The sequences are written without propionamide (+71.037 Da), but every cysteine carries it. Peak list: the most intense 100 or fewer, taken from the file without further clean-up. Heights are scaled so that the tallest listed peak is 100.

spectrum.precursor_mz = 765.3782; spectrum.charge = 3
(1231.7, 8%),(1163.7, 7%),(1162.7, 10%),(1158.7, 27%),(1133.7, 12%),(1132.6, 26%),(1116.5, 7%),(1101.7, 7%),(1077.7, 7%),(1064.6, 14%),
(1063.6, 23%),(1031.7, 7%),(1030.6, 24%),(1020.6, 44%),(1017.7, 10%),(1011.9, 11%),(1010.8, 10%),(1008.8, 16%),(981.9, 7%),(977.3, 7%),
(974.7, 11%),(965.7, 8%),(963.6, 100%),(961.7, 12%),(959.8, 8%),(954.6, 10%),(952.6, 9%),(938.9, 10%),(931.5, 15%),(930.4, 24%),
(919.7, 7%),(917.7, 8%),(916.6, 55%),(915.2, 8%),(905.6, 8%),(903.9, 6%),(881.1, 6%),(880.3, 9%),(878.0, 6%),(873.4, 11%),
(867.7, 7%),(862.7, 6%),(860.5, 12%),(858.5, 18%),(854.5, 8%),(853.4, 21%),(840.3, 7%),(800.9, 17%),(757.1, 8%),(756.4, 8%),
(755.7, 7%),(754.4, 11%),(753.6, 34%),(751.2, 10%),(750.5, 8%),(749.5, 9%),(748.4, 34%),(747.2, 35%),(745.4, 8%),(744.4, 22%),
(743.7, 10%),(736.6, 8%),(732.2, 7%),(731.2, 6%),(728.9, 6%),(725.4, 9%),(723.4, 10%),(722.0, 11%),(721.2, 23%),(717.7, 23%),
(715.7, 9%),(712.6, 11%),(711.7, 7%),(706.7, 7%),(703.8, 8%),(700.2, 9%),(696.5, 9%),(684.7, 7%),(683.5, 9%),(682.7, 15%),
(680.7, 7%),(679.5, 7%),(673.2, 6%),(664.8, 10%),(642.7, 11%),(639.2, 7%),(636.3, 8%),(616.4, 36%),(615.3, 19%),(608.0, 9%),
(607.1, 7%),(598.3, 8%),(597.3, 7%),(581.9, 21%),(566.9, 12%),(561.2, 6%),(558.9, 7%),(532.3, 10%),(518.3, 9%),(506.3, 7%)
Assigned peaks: 615.3 is y5 | 744.4 is y6 | 873.4 is y7 | 930.4 is y8 | 1017.7 is y9 | 1132.6 is y10 | 566.9 is y10++ | 1231.7 is y11 | 616.4 is y11++ | 853.4 is b7 | 1063.6 is b9 | 532.3 is b9++ | 1162.7 is b10 | 581.9 is b10++ | 961.7 is b17++ | 745.4 is y6 iso1 | 854.5 is b7 iso1 | 931.5 is y8 iso1 | 1064.6 is b9 iso1 | 1133.7 is y10 iso1 | 1163.7 is b10 iso1
Top candidate: ATDIHWEPIVN(deam)SGEEEIVVR (very strong)
Mods: deamidation on N11
Formula: C101H156N26O35
Mass error: -4.3 ppm
Matched intensity: 25%
Bond coverage: 9 of 19
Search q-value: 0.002
Neutral mass: 2293.113 Da
Residues whose order the peaks leave open: A1-E7, P8-I9, E16-I17, V18-R20

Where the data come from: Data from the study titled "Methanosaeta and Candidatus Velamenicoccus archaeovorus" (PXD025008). Sample details: run type: fraction series; organism: Methanosaeta and Candidatus Velamenicoccus archaeovorus (enrichment culture); material: cells; medium: methanogenic medium with limonene as carbon source; extract: 10 000 S pellet (10kS cells); fraction: gel slice 02. The enzyme used for digestion was trypsin. Acquisition details: instrument LTQ Orbitrap Velos, fragmentation CID. Fragment m/z values are accurate only to about 0.5.